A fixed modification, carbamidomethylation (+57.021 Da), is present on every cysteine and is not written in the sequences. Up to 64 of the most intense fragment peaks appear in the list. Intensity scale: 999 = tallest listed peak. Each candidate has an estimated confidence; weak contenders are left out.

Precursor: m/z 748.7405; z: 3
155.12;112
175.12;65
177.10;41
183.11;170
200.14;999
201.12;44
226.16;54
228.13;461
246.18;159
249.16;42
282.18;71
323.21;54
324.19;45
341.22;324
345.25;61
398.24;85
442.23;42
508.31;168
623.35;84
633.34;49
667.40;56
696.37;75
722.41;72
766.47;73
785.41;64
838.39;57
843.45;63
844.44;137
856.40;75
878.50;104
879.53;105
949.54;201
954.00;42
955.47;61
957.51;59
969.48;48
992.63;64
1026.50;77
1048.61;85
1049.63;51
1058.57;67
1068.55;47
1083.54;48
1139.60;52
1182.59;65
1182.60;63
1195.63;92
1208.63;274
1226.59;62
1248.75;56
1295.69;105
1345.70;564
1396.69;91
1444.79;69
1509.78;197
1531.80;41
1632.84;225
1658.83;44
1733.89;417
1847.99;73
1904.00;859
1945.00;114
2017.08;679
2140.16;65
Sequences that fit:
- NLLGLTTSVHCVAGVVDYVVK, 0.50
- NLLGITTSVHCVAGVVDYVVK, 0.50
Mass alone cannot separate the I and L versions.
Annotation (best match):
  200.14 a2
  228.13 b2
  246.18 y2
  323.21 b3-H2O
  324.19 b3-NH3
  341.22 b3
  345.25 y3
  398.24 b4
  508.31 y4
  623.35 y5
  722.41 y6
  878.50 y8
  949.54 y9
  1048.61 y10
  1208.63 y11
  1295.69 b12
  1345.70 y12
  1531.80 y14
  1632.84 y15
  1733.89 y16
  1904.00 y18
  2017.08 y19

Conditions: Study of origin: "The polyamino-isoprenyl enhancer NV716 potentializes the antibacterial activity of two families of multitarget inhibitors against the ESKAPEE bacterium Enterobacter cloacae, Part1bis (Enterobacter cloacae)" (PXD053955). Sample from Enterobacter cloacae. Conditions of this sample: strain: ATCC 23355; material: cell lysate; extract: streptavidin enrichment of click-labelled proteins. The protease used was trypsin. Spectrometer: Q Exactive Plus. These are deconvoluted peaks, so an ion of higher charge, the precursor included, can appear at its 1+ m/z.